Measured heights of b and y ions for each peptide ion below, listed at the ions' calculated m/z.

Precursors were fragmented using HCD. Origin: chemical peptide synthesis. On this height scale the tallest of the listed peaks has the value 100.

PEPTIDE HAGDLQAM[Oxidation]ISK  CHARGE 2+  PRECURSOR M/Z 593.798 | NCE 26
147.113 | 12 y1
209.103 | 100 b2
234.145 | 29 y2
347.169 | 12 b7++
347.229 | 12 y3
381.152 | 24 b4
420.687 | 18 b8++
494.236 | 12 b5
520.745 | 6 b10++
565.301 | 12 y5
622.294 | 12 b6
693.331 | 18 b7
806.444 | 18 y7
840.367 | 24 b8
953.451 | 18 b9
978.492 | 94 y9
1040.483 | 12 b10
1049.530 | 53 y10

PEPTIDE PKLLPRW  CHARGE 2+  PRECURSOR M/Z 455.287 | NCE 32
205.097 | 2 y1
226.155 | 17 b2
339.239 | 11 b3
406.761 | 12 y6++
452.323 | 2 b4
458.251 | 22 y3
571.335 | 33 y4
684.419 | 100 y5
812.514 | 31 y6

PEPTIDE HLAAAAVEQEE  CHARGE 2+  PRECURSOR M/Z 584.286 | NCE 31
148.060 | 33 y1
251.150 | 19 b2
268.153 | 3 b6++
277.103 | 17 y2
317.687 | 15 b7++
322.187 | 10 b3
382.208 | 20 b8++
393.224 | 15 b4
405.162 | 10 y3
446.238 | 1 b9++
464.262 | 29 b5
510.759 | 7 b10++
534.204 | 3 y4
535.299 | 96 b6
633.273 | 1 y5
634.367 | 100 b7
763.410 | 49 b8
891.468 | 24 b9
1020.511 | 8 b10

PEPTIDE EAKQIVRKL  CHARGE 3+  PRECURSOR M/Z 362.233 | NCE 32
132.102 | 14 y1
201.087 | 2 b2
258.187 | 3 y4++
260.197 | 10 y2
314.729 | 4 y5++
413.251 | 11 b7++
416.298 | 47 y3
442.806 | 7 y7++
457.241 | 4 b4
477.298 | 28 b8++
515.366 | 100 y4
628.450 | 30 y5
756.509 | 31 y6

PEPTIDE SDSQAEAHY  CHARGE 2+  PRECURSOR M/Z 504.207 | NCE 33
182.081 | 20 y1
203.066 | 68 b2
290.098 | 11 b3
319.140 | 67 y2
390.177 | 31 y3
519.220 | 27 y4
590.257 | 100 y5
718.315 | 14 y6
805.348 | 46 y7
920.374 | 6 y8

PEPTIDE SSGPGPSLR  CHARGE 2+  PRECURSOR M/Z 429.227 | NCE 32
175.071 | 8 b2
175.119 | 30 y1
236.648 | 13 y4++
265.158 | 4 y5++
288.203 | 9 y2
313.685 | 61 y6++
342.195 | 12 y7++
375.235 | 8 y3
472.288 | 50 y4
529.309 | 100 y5
626.362 | 42 y6
683.383 | 36 y7
770.416 | 3 y8

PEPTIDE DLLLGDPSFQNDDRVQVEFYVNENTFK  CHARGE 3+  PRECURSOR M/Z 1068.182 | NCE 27
147.113 | 4 y1
229.118 | 56 b2
342.202 | 66 b3
395.229 | 3 y3
455.286 | 17 b4
509.272 | 5 y4
512.308 | 4 b5
627.335 | 8 b6
638.314 | 3 y5
752.357 | 8 y6
851.426 | 7 y7
944.465 | 5 y15++
1001.979 | 4 y16++
1014.489 | 7 y8
1059.000 | 8 y17++
1123.030 | 10 y18++
1161.557 | 6 y9
1196.564 | 3 y19++
1200.589 | 4 b11
1240.080 | 4 y20++
1288.606 | 100 y21++
1290.600 | 6 y10
1346.120 | 7 y22++
1347.638 | 5 b23++
1374.630 | 48 y23++
1431.172 | 14 y24++

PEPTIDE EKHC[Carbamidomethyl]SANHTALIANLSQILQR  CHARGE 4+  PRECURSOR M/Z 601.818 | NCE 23
175.119 | 9 y1
303.178 | 12 y2
329.206 | 3 y5++
372.722 | 9 y6++
416.262 | 39 y3
516.584 | 21 b14+++
529.346 | 36 y4
554.279 | 12 b15+++
583.290 | 33 b16+++
625.291 | 12 b11++
625.976 | 3 b17+++
657.404 | 42 y5
663.671 | 6 b18+++
681.833 | 18 b12++
701.365 | 6 b19+++
716.376 | 6 y19+++
717.351 | 24 b13++
744.436 | 39 y6
774.373 | 100 b14++
830.915 | 21 b15++
874.431 | 9 b16++
938.460 | 15 b17++
995.002 | 3 b18++

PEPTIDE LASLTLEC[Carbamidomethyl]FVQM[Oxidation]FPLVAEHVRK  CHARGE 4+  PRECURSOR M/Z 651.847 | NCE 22
185.128 | 24 b2
490.934 | 19 y12+++
524.817 | 14 y9++
572.980 | 10 y14+++
598.351 | 24 y10++
626.324 | 19 y15+++
669.338 | 10 y16+++
671.869 | 43 y11++
735.898 | 100 y12++
740.715 | 14 y18+++
785.432 | 43 y13++
807.420 | 14 y20+++
831.099 | 10 y21+++
858.966 | 14 y14++
888.450 | 14 b8
938.982 | 14 y15++
1003.503 | 10 y16++
1035.518 | 14 b9
1110.569 | 5 y18++

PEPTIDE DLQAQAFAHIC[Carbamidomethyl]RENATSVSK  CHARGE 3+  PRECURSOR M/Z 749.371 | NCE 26
147.113 | 6 y1
229.118 | 24 b2
234.145 | 8 y2
333.213 | 2 y3
357.177 | 29 b3
420.245 | 3 y4
428.214 | 19 b4
496.262 | 2 y9++
556.273 | 3 b5
576.277 | 6 y10++
592.330 | 2 y6
627.310 | 7 b6
632.819 | 6 y11++
701.349 | 14 y12++
706.349 | 2 b12++
736.867 | 15 y13++
770.870 | 1 b13++
774.378 | 2 b7
810.402 | 34 y14++
845.920 | 58 y15++
909.949 | 56 y16++
945.468 | 100 y17++
957.450 | 2 b17++
982.474 | 1 b9
1006.984 | 4 b18++
1009.497 | 36 y18++
1050.500 | 3 b19++
1151.547 | 2 y10

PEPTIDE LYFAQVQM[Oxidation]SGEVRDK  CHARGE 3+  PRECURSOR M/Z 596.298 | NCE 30
147.113 | 4 y1
277.155 | 34 b2
418.241 | 7 y3
424.223 | 5 b3
517.309 | 8 y4
533.253 | 8 y9++
582.788 | 12 y10++
646.352 | 3 y5
646.817 | 18 y11++
682.335 | 43 y12++
703.373 | 7 y6
755.870 | 100 y13++
790.405 | 14 y7
837.401 | 21 y14++
937.441 | 11 y8
1065.499 | 17 y9
1164.568 | 8 y10

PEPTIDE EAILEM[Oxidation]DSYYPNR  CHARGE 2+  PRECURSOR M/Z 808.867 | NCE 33
175.119 | 12 y1
201.087 | 59 b2
289.162 | 4 y2
314.171 | 35 b3
386.215 | 100 y3
427.255 | 4 b4
531.221 | 3 y8++
549.278 | 36 y4
556.298 | 2 b5
595.743 | 1 y9++
652.285 | 1 y10++
712.341 | 17 y5
799.373 | 37 y6
914.400 | 29 y7
1061.436 | 26 y8
1190.478 | 29 y9
1303.562 | 20 y10
1416.646 | 2 y11

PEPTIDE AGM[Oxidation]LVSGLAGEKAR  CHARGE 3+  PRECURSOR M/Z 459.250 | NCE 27
129.066 | 6 b2
175.119 | 2 y1
246.156 | 2 y2
276.101 | 36 b3
280.661 | 5 y5++
316.180 | 10 y6++
372.722 | 4 y7++
374.251 | 4 y3
389.185 | 8 b4
401.233 | 19 y8++
444.749 | 100 y9++
488.254 | 3 b5
494.283 | 97 y10++
503.294 | 3 y4
550.825 | 87 y11++
560.315 | 24 y5
624.342 | 13 y12++
631.352 | 23 y6
652.853 | 13 y13++
744.436 | 2 y7
801.458 | 7 y8
888.490 | 21 y9
987.558 | 2 y10

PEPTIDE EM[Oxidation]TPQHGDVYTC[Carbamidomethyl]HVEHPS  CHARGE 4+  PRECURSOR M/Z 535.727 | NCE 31
106.050 | 16 y1
203.103 | 100 y2
277.085 | 7 b2
340.162 | 4 y3
353.169 | 6 y6++
378.133 | 2 b3
433.185 | 5 y7++
469.204 | 7 y4
483.709 | 8 y8++
506.214 | 3 b9++
513.221 | 12 y13+++
555.907 | 5 y14+++
565.240 | 9 y9++
568.273 | 11 y5
588.258 | 82 y15+++
614.774 | 8 y10++
621.941 | 30 y16+++
672.288 | 3 y11++
700.799 | 12 y12++
705.331 | 8 y6
769.328 | 23 y13++
865.362 | 4 y7
966.410 | 2 y8